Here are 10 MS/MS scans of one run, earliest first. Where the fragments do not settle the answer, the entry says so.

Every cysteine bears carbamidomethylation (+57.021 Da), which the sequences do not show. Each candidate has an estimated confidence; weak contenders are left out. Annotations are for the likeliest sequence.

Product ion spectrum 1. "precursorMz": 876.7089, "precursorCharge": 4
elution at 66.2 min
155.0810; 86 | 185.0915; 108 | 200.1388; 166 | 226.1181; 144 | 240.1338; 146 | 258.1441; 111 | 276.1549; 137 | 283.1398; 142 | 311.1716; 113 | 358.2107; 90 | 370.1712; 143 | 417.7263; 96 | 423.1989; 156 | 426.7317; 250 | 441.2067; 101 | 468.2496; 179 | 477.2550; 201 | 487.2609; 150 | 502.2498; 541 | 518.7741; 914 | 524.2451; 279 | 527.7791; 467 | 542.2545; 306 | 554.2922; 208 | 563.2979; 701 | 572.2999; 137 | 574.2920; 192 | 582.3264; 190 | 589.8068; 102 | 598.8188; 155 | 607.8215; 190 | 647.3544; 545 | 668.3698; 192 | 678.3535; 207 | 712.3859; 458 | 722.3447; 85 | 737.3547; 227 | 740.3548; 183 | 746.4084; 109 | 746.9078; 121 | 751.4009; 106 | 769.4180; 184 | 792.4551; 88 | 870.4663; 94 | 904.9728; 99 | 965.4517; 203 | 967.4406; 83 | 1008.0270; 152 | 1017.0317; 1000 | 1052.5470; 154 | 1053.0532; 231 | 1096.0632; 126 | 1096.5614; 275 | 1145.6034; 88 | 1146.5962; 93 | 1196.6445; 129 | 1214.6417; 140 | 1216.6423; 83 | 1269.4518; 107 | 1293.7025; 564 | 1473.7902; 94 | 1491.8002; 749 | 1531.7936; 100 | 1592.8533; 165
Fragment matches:
276.1549 y2
502.2498 y4
712.3859 y6
1196.6445 y11
1293.7025 y12
647.3544 y12^2+
1491.8002 y14
746.4084 y14^2+
1592.8533 y15
1017.0317 y21^2+
678.3535 y21^3+
1052.5470 y22^2+
1096.0632 y23^2+
1145.6034 y24^2+
1216.6423 y26^2+
358.2107 b4
668.3698 b8
769.4180 b9
870.4663 b10
572.2999 b13^2+
1214.6417 b14
607.8215 b14^2+
258.1441 y2-H2O
1473.7902 y14-H2O
1008.0270 y21-H2O^2+
751.4009 b9-H2O
426.7317 b10-H2O^2+
477.2550 b11-H2O^2+
527.7791 b12-H2O^2+
563.2979 b13-H2O^2+
155.0810 int(PG)
185.0915 int(PS)
200.1388 int(AK)
226.1181 int(APG)
240.1338 int(PAA)
283.1398 int(PGAG)
311.1716 int(PAAA)
370.1712 int(PGAGS)
441.2067 int(PGAGSA)
582.3264 int(PPSATK)
746.9078 y14^2+ M+1
1053.0532 y22^2+ M+1
1096.5614 y23^2+ M+1
Proposed peptide: SAAKPAAATTTTAAVSAPGAGSATPTPPSATKPLPEEK
Match confidence: 0.90
Chemical formula: C151H251N41O54 | Calculated monoisotopic mass: 3502.8155 Da | Mass error: -2.6 ppm | Bond coverage: 17 of 37 | Species: Ruegeria pomeroyi
Probable second peptide in the scan: VGDEVVIHCNQDDGDDEHCNGGDPMYSPSQR (4+, m/z 876.35): y4 487.2609, y5 574.2920, y6 737.3547, y8 965.4517

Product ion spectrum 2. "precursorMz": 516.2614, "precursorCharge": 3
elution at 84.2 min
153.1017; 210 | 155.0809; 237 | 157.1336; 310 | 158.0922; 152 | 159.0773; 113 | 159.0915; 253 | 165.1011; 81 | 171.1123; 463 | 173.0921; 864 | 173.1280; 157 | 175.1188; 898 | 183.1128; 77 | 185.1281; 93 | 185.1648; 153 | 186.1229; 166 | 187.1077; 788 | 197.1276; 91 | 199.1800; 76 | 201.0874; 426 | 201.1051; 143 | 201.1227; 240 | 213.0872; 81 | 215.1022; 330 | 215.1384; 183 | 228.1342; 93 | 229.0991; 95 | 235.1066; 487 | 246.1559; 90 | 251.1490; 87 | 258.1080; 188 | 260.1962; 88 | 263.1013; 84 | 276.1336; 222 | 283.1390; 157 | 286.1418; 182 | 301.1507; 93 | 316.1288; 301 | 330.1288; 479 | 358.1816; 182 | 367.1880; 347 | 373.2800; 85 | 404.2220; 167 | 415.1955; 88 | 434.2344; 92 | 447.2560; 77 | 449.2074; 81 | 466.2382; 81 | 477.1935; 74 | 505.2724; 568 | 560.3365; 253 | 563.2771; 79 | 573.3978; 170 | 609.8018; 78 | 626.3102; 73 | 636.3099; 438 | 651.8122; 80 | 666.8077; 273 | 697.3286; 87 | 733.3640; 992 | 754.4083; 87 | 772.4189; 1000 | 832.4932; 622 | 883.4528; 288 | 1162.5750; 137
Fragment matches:
447.2560 y4
560.3365 y5
772.4189 y7
1162.5750 y10
171.1123 b2
286.1418 b3
187.1077 y3-NH3^2+
754.4083 y7-H2O
883.4528 y8-NH3
153.1017 b2-H2O
301.1507 int(GKD)
330.1288 int(DVD)
626.3102 int(PDLGKD)
Proposed peptide: GIDVDFQPDLGKDK
Match confidence: 0.90
Chemical formula: C68H107N17O24 | Calculated monoisotopic mass: 1545.7675 Da | Mass error: -3.3 ppm | Bond coverage: 6 of 13 | Species: Ruegeria pomeroyi
Probable second peptide in the scan: WEVQATVPMTTQR (3+, m/z 516.26): y1 175.1188, b2 316.1288, y3 404.2220, b3 415.1955, y4 505.2724, y5 636.3099, y6 733.3640

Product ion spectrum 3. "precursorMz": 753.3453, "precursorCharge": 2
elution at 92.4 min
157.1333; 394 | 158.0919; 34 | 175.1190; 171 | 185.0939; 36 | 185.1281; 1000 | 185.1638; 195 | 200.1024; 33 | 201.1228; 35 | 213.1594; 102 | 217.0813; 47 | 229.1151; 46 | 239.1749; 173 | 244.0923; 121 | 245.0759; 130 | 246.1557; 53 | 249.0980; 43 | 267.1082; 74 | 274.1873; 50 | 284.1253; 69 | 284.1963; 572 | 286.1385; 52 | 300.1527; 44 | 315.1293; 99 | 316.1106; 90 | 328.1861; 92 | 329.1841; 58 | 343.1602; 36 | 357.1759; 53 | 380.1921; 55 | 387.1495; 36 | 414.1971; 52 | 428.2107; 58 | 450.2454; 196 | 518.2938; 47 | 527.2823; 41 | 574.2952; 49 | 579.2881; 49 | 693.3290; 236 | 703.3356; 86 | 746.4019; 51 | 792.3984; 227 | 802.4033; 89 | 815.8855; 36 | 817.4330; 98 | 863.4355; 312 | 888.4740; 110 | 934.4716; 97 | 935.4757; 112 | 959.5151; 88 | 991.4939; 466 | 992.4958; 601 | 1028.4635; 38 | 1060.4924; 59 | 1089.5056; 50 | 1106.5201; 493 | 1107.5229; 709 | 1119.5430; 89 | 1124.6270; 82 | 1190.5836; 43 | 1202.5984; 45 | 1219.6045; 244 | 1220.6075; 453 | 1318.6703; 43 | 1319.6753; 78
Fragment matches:
175.1190 y1
518.2938 y4
746.4019 y6
817.4330 y7
888.4740 y8
959.5151 y9
1119.5430 y10
1190.5836 y11
245.0759 b2
316.1106 b3
387.1495 b4
158.0919 y1-NH3
217.0813 a2
Proposed peptide: DEAACAAALDELTR
Match confidence: 0.90
Chemical formula: C60H100N18O25S | Calculated monoisotopic mass: 1504.6828 Da | Mass error: -4.5 ppm | Bond coverage: 9 of 13 | Species: Ruegeria pomeroyi
Probable second peptide in the scan: ALVIDGAAVNEGFAR (2+, m/z 751.90): b2 185.1281, y2 246.1557, b3 284.1963, y4 450.2454, y5 579.2881, y6 693.3290, y7 792.3984, y8 863.4355, y9 934.4716, y10 991.4939, y11 1106.5201, y12 1219.6045, y13 1318.6703

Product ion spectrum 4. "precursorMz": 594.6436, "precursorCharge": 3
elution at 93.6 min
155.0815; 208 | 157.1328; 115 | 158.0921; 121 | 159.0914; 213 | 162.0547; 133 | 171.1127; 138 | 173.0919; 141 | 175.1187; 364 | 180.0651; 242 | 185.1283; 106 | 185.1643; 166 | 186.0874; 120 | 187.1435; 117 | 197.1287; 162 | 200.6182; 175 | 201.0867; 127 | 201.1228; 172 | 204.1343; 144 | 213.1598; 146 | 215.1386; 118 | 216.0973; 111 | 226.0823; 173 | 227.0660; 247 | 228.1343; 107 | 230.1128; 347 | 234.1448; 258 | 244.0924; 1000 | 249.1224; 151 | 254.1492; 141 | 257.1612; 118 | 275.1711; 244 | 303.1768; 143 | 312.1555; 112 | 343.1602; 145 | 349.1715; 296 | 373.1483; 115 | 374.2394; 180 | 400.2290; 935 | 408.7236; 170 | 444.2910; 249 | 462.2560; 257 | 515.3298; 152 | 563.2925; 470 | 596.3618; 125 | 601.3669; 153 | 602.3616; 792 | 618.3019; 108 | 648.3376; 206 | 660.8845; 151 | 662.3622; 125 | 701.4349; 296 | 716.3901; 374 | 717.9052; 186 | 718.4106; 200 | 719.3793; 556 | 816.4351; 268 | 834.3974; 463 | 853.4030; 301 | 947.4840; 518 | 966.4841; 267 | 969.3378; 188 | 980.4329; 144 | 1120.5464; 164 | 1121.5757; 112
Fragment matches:
175.1187 y1
303.1768 y3
400.2290 y4
200.6182 y4^2+
563.2925 y5
662.3622 y6
719.3793 y7
816.4351 y8
408.7236 y8^2+
173.0919 b2
853.4030 b8
966.4841 b9
158.0921 y1-NH3
155.0815 b2-H2O
254.1492 int(PGV)
Proposed peptide: ATLSDHIDLPGVYPAGR
Match confidence: 0.99
Chemical formula: C79H124N22O25 | Calculated monoisotopic mass: 1780.9108 Da | Mass error: -1.0 ppm | Bond coverage: 9 of 16 | Species: Ruegeria pomeroyi
Probable second peptide in the scan: KAIEAPLRQIAENAGVDGAVVAGK (4+, m/z 595.09): y2 204.1343, y3 275.1711, y4 374.2394, y7 601.3669, y8 716.3901

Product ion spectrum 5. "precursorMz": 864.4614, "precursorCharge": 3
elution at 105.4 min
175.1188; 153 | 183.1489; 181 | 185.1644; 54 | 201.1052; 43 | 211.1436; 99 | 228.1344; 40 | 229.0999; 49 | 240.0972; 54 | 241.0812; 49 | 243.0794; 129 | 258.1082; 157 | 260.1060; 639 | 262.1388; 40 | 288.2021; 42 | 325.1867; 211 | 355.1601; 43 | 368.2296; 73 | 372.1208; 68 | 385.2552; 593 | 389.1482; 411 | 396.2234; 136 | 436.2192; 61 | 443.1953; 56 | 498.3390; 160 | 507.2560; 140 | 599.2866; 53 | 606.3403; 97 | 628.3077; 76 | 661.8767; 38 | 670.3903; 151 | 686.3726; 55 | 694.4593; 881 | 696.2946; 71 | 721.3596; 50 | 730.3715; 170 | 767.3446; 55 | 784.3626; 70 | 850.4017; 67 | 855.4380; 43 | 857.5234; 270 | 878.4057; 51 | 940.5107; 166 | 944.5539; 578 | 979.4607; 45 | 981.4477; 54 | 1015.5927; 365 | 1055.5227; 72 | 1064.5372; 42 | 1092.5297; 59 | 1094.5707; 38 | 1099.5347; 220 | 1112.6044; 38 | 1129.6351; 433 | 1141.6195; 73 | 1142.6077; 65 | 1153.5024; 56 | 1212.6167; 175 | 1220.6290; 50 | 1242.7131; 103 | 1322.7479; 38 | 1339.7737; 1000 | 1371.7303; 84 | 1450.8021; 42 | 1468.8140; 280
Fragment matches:
262.1388 y2
1371.7303 y13
686.3726 y13^2+
878.4057 b8
979.4607 b9
1092.5297 b10
1220.6290 b11
1064.5372 a10
Proposed peptide: TSDGRDFVTIKPGDAEVTTLLIDK
Match confidence: 0.60
Probable second peptide in the scan: VIDGFM[Oxidation]AQTGDVANGDMEDGFNIR (3+, m/z 863.38): y1 175.1188, y2 288.2021, y5 606.3403, y6 721.3596, y7 850.4017, y8 981.4477, y10 1153.5024

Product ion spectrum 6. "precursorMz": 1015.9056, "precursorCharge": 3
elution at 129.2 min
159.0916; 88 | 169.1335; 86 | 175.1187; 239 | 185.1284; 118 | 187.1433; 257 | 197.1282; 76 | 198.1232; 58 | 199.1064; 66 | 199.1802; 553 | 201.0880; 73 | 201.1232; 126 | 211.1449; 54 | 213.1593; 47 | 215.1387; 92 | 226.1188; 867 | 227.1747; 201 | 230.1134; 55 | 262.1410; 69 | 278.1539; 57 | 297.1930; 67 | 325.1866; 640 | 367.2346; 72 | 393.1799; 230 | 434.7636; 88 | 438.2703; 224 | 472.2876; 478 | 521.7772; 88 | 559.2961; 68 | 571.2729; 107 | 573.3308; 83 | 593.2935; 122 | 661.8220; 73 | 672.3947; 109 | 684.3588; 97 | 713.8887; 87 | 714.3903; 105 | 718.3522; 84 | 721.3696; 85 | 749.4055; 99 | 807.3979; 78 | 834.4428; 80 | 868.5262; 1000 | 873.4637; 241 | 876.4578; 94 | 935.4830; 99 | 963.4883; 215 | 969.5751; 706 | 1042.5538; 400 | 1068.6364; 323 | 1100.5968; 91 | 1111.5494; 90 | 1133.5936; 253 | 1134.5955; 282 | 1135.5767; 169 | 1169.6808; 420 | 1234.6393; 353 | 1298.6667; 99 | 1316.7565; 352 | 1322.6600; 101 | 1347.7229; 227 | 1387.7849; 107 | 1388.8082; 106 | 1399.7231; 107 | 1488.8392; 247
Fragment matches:
175.1187 y1
573.3308 y5
672.3947 y6
868.5262 y8
434.7636 y8^2+
969.5751 y9
1068.6364 y10
1169.6808 y11
1316.7565 y12
1387.7849 y13
1488.8392 y14
215.1387 b2
197.1282 b2-H2O
187.1433 a2
325.1866 int(PQV)
367.2346 int(PVVA)
438.2703 int(LPQV)
Proposed peptide: TLPQVLGTLPAHETVTAFTVTPVVAVVER
Match confidence: 0.90
Chemical formula: C139H229N35O41 | Calculated monoisotopic mass: 3044.6910 Da | Mass error: +1.3 ppm | Bond coverage: 11 of 28 | Species: Ruegeria pomeroyi

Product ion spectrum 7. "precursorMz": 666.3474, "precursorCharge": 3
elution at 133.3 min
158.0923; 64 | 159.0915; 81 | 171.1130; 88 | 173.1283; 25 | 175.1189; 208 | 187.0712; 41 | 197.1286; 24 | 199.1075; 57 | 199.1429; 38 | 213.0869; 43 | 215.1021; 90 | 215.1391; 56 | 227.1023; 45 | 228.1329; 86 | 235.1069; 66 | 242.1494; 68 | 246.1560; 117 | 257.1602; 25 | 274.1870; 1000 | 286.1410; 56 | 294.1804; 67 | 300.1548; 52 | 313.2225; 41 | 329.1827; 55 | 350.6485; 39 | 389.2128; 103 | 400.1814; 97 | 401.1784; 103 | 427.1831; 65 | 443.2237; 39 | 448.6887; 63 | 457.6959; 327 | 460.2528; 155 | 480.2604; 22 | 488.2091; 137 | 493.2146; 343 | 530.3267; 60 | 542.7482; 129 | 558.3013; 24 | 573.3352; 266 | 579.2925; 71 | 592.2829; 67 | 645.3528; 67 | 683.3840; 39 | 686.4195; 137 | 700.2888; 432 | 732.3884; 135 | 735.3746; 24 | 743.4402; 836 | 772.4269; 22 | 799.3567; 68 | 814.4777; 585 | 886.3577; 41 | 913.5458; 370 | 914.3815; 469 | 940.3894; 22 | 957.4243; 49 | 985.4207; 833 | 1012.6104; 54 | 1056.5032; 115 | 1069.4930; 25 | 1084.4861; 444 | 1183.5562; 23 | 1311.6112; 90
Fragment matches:
175.1189 y1
274.1870 y2
389.2128 y3
460.2528 y4
573.3352 y5
686.4195 y6
743.4402 y7
814.4777 y8
913.5458 y9
1012.6104 y10
401.1784 b3
488.2091 b4
700.2888 b6
350.6485 b6^2+
799.3567 b7
400.1814 b7^2+
914.3815 b8
457.6959 b8^2+
985.4207 b9
493.2146 b9^2+
1084.4861 b10
542.7482 b10^2+
1183.5562 b11
592.2829 b11^2+
1311.6112 b13
158.0923 y1-NH3
257.1602 y2-NH3
443.2237 y4-NH3
448.6887 b8-H2O^2+
957.4243 a9
171.1130 int(AV)
187.0712 int(DA)
199.1429 int(VV)
213.0869 int(PD)
215.1021 int(DV)
228.1329 int(VAG)
242.1494 int(AGI)
286.1410 int(VDA)
300.1548 int(IAD)
427.1831 int(PDVD)
Proposed peptide: REDSPDVDAVVAGIIADVR
Match confidence: 0.99
Chemical formula: C84H141N25O31 | Calculated monoisotopic mass: 1996.0225 Da | Mass error: -1.1 ppm | Bond coverage: 15 of 18 | Species: Ruegeria pomeroyi

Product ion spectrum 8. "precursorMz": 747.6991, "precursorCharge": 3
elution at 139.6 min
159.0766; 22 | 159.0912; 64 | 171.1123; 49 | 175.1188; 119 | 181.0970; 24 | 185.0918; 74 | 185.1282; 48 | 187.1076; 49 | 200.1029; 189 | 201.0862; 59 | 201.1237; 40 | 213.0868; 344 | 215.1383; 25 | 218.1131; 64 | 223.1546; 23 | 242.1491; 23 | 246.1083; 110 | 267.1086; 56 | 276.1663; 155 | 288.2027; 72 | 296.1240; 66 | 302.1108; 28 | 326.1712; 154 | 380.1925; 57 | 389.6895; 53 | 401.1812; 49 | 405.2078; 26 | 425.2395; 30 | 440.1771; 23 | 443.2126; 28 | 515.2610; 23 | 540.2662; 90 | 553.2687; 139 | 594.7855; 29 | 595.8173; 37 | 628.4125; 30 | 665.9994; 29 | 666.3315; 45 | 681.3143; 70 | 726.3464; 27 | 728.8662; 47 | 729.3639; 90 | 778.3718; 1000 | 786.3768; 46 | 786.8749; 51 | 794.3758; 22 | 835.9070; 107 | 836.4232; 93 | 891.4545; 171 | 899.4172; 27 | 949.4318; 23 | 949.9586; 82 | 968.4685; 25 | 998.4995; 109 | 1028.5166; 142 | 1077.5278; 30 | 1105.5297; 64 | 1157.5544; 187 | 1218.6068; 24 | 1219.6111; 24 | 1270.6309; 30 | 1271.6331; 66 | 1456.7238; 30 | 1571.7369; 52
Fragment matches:
175.1188 y1
276.1663 y2
405.2078 y3
681.3143 y5
778.3718 y6
389.6895 y6^2+
891.4545 y7
1028.5166 y8
1157.5544 y9
1270.6309 y10
1456.7238 y11
728.8662 y11^2+
1571.7369 y12
786.3768 y12^2+
835.9070 y13^2+
949.9586 y15^2+
998.4995 y16^2+
665.9994 y16^3+
1077.5278 y18^2+
246.1083 b3
440.1771 b5-H2O
218.1131 a3
159.0766 int(GT)
185.0918 int(PD-CO)
213.0868 int(PD)
267.1086 int(EH)
302.1108 int(DW)
326.1712 int(PDI)
380.1925 int(IEH)
401.1812 int(VDW)
425.2395 int(PDIV)
443.2126 int(DIVD)
540.2662 int(PDIVD)
726.3464 int(PDIVDW)
159.0912 W immonium
666.3315 y16^3+ M+1
786.8749 y12^2+ M+1
Proposed peptide: SGTPDIVDWIEHIPFEETR
Match confidence: 0.99
Chemical formula: C101H149N25O33 | Calculated monoisotopic mass: 2240.0750 Da | Mass error: +0.2 ppm | Bond coverage: 15 of 18 | Species: Ruegeria pomeroyi

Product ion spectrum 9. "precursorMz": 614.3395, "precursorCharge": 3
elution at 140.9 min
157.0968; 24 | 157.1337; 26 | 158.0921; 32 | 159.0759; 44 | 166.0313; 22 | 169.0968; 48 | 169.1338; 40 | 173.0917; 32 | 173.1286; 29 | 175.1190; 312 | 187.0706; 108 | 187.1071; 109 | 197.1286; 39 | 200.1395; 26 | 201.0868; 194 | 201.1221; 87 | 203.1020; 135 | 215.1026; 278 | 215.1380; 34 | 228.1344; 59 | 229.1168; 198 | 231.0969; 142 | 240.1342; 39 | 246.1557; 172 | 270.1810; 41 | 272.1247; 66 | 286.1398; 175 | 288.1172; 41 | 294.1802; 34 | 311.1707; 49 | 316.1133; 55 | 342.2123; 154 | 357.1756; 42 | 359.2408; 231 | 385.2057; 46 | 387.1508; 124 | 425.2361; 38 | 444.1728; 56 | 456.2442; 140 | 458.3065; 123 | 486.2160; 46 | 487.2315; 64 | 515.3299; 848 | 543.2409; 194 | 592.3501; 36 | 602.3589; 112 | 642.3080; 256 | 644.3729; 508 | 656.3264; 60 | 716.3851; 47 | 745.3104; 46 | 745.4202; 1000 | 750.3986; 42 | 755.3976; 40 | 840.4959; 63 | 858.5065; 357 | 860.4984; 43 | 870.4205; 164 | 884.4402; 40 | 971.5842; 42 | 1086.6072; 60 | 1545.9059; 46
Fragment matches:
175.1190 y1
246.1557 y2
359.2408 y3
458.3065 y4
515.3299 y5
644.3729 y6
745.4202 y7
858.5065 y8
971.5842 y9
1086.6072 y10
215.1026 b2
286.1398 b3
486.2160 b5
543.2409 b6
642.3080 b7
755.3976 b8
870.4205 b9
158.0921 y1-NH3
342.2123 y3-NH3
840.4959 y8-H2O
187.1071 a2
157.0968 int(GV)
159.0759 int(DA-CO)
173.0917 int(AE-CO)
187.0706 int(DA)
197.1286 int(LT-H2O)
201.0868 int(AE)
201.1221 int(LD-CO)
203.1020 int(TE-CO)
215.1380 int(LT)
228.1344 int(AGV)
229.1168 int(LD)
231.0969 int(TE)
270.1810 int(GVL)
272.1247 int(AEA)
288.1172 int(TEG)
316.1133 int(DAE)
357.1756 int(EAGV)
385.2057 int(GVLD)
387.1508 int(DAEA)
Proposed peptide: VDAEAGVLDILTEGVLAR
Match confidence: 0.99
Chemical formula: C80H137N21O28 | Calculated monoisotopic mass: 1839.9942 Da | Mass error: +1.3 ppm | Bond coverage: 15 of 17 | Species: Ruegeria pomeroyi

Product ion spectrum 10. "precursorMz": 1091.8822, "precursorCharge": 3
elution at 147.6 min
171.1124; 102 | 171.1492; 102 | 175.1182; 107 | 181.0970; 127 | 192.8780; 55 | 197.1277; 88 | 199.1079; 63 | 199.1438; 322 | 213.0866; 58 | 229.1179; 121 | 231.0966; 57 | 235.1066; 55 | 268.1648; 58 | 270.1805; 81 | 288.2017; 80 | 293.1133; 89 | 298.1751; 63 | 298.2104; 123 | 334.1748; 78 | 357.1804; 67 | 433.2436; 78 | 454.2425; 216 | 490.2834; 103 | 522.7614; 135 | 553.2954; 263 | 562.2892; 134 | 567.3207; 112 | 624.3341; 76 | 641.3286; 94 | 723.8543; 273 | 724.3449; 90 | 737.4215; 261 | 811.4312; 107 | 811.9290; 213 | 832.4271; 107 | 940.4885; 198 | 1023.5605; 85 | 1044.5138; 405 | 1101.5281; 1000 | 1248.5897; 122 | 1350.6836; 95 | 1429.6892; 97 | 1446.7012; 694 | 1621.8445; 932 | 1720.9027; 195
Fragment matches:
175.1182 y1
288.2017 y2
490.2834 y4
832.4271 y7
1044.5138 y9
522.7614 y9^2+
1101.5281 y10
1248.5897 y11
1446.7012 y13
723.8543 y13^2+
357.1804 b4
567.3207 b6
624.3341 b7
737.4215 b8
1429.6892 y13-NH3
171.1124 int(LG)
181.0970 int(PT-H2O)
199.1079 int(PT)
213.0866 int(DP)
229.1179 int(LD)
231.0966 int(TE)
268.1648 int(PLG)
553.2954 int(PLGLGD)
Proposed peptide: GALDPLGLGDITITEVFDPTFGPDENVAMIR
Match confidence: 0.90
Chemical formula: C146H229N35O48S | Calculated monoisotopic mass: 3272.6275 Da | Mass error: -0.8 ppm | Bond coverage: 12 of 30 | Species: Ruegeria pomeroyi

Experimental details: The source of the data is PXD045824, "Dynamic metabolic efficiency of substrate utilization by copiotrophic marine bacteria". Species in the dataset: Alteromonas macleodii and Ruegeria pomeroyi DSS-3. Conditions of this sample: strain: DSS-3; material: cells; medium: acetate. The proteins had been digested by trypsin. Spectra from Orbitrap Fusion.